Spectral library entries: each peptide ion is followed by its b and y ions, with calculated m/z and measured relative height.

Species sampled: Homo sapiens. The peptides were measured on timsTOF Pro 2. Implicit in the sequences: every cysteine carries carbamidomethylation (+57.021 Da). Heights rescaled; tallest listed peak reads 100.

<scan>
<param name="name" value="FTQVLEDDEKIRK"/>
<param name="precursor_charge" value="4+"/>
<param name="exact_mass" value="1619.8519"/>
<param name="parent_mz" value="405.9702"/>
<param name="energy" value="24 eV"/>
<Mz>303.214 394.735 416.298 452.248 476.250 516.770 673.436</Mz>
<i>74 100 66 99 40 92 78</i>
<annotation>"y2" "y6++" "y3" "y7++" "b4" "y8++" "y5"</annotation>
</scan>

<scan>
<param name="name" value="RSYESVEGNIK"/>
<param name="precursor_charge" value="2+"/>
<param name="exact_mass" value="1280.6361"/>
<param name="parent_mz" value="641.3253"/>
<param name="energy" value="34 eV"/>
<Mz>260.197 431.261 536.246 560.304 623.278 722.347 746.404 851.389 908.411 1022.454 1125.542 1135.538</Mz>
<i>89 88 49 100 83 60 28 44 78 100 46 29</i>
<annotation>"y2" "y4" "b4" "y5" "b5" "b6" "y7" "b7" "b8" "b9" "y10" "b10"</annotation>
</scan>

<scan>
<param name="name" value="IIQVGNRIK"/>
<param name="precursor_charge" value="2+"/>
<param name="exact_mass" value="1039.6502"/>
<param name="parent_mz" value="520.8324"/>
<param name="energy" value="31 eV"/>
<Mz>227.175 355.234 416.298 454.302 530.341 587.362 686.431 781.468 814.489 894.552 927.573</Mz>
<i>21 24 10 8 13 81 100 6 34 13 21</i>
<annotation>"b2" "b3" "y3" "b4" "y4" "y5" "y6" "b7" "y7" "b8" "y8"</annotation>
</scan>

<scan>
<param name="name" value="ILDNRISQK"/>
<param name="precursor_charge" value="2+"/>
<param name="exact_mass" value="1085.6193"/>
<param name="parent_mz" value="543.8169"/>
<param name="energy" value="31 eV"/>
<Mz>362.203 612.346 631.389 725.430 745.432 812.462 860.458 940.521 973.543</Mz>
<i>61 38 47 60 34 27 83 52 100</i>
<annotation>"y3" "b5" "y5" "b6" "y6" "b7" "y7" "b8" "y8"</annotation>
</scan>

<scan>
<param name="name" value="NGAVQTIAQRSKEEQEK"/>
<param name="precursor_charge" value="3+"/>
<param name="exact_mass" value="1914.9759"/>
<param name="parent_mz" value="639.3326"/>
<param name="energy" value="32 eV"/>
<Mz>243.109 470.236 533.257 571.283 581.297 616.815 662.299 673.357 723.881 787.910 790.394 837.444</Mz>
<i>58 42 32 19 35 62 37 53 100 78 24 39</i>
<annotation>"b3" "b5" "y4" "b6" "y9++" "y10++" "y5" "y11++" "y12++" "y13++" "y6" "y14++"</annotation>
</scan>

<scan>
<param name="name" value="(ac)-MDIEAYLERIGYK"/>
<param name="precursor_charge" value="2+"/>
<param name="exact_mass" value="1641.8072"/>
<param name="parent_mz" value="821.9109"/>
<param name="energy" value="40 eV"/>
<Mz>289.085 367.198 402.169 480.282 531.212 602.249 765.312 765.425 878.396 878.509 1041.573 1112.610 1241.652 1276.624 1333.646</Mz>
<i>66 41 68 79 64 72 100 68 49 85 56 25 41 43 45</i>
<annotation>"b2" "y3" "b3" "y4" "b4" "b5" "b6" "y6" "b7" "y7" "y8" "y9" "y10" "b10" "b11"</annotation>
</scan>

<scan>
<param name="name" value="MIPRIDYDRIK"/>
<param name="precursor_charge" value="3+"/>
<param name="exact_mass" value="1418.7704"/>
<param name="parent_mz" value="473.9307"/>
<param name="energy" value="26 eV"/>
<Mz>416.298 539.804 588.330 644.872 694.388 809.415 922.499 1078.600</Mz>
<i>12 14 100 7 6 1 9 10</i>
<annotation>"y3" "y8++" "y9++" "y10++" "y5" "y6" "y7" "y8"</annotation>
</scan>

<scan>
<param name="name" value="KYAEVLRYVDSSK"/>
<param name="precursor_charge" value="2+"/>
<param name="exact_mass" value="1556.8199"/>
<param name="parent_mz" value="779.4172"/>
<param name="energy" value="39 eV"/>
<Mz>292.166 321.177 363.203 436.204 591.314 698.336 854.437 967.521 1023.562 1122.631 1195.632 1237.658 1266.669 1324.690 1429.732</Mz>
<i>61 100 51 63 37 32 7 26 44 24 44 77 14 42 50</i>
<annotation>"b2" "y3" "b3" "y4" "b5" "y6" "y7" "y8" "b8" "b9" "y10" "b10" "y11" "b11" "y12"</annotation>
</scan>

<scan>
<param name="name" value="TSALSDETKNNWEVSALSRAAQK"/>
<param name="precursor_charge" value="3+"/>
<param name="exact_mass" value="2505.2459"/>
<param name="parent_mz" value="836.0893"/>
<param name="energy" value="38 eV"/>
<Mz>260.124 275.171 373.208 515.804 580.325 660.379 673.365 674.312 704.310 738.834 773.463 787.408 805.357 844.500 901.979 931.532 966.500 967.461 1024.014 1030.600 1067.530 1081.030 1116.548 1124.072 1159.590 1180.578</Mz>
<i>35 41 34 45 57 22 51 17 28 100 22 48 43 7 60 26 26 39 41 83 45 37 53 31 43 33</i>
<annotation>"b3" "y2" "b4" "y10++" "y11++" "y6" "y12++" "b12++" "b7" "b13++" "y7" "y14++" "b8" "y8" "y16++" "y9" "y17++" "b18++" "y18++" "y10" "y19++" "b20++" "b21++" "y20++" "y21++" "b22++"</annotation>
</scan>

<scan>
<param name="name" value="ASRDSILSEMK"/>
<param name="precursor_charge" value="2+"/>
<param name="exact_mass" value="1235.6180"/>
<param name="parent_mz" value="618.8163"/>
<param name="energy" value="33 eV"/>
<Mz>278.153 430.204 494.228 630.321 720.396 743.405 830.437 959.479 1090.520</Mz>
<i>97 100 70 80 50 93 93 76 43</i>
<annotation>"y2" "b4" "y4" "b6" "y6" "b7" "b8" "b9" "b10"</annotation>
</scan>

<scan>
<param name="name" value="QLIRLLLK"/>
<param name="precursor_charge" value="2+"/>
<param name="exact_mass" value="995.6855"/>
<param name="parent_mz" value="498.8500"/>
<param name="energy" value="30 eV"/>
<Mz>260.197 355.234 373.281 486.365 511.335 624.419 642.466 737.503 755.550 850.587 868.634</Mz>
<i>19 27 23 21 28 45 27 29 25 100 36</i>
<annotation>"y2" "b3" "y3" "y4" "b4" "b5" "y5" "b6" "y6" "b7" "y7"</annotation>
</scan>

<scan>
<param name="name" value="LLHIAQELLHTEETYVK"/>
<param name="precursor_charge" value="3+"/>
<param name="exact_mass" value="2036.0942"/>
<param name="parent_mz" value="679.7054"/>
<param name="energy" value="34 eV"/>
<Mz>364.234 477.318 503.746 548.355 560.288 584.846 635.369 639.335 676.414 681.351 699.891 745.380 764.412 768.377 780.899 805.457 814.936 837.441 869.425 905.970 1006.484 1119.568 1232.652 1398.774</Mz>
<i>66 54 66 84 94 81 85 46 34 90 100 89 71 59 75 50 65 83 48 53 38 14 44 66</i>
<annotation>"b3" "b4" "y8++" "b5" "y9++" "b10++" "b11++" "y5" "b6" "y11++" "b12++" "y12++" "b13++" "y6" "y13++" "b7" "b14++" "y14++" "y7" "y15++" "y8" "y9" "y10" "b12"</annotation>
</scan>

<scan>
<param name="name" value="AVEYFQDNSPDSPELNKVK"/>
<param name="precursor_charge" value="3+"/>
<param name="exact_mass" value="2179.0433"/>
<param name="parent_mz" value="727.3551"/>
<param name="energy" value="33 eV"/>
<Mz>300.155 488.319 563.809 607.325 610.287 664.346 785.889 827.499 859.423 914.531 940.955 967.416 1005.476 1029.557 1054.448 1126.610</Mz>
<i>34 54 62 40 59 60 37 20 100 35 52 52 53 5 26 38</i>
<annotation>"b3" "y4" "y10++" "y11++" "b5" "y12++" "y14++" "y7" "y15++" "y8" "y16++" "b8" "y17++" "y9" "b9" "y10"</annotation>
</scan>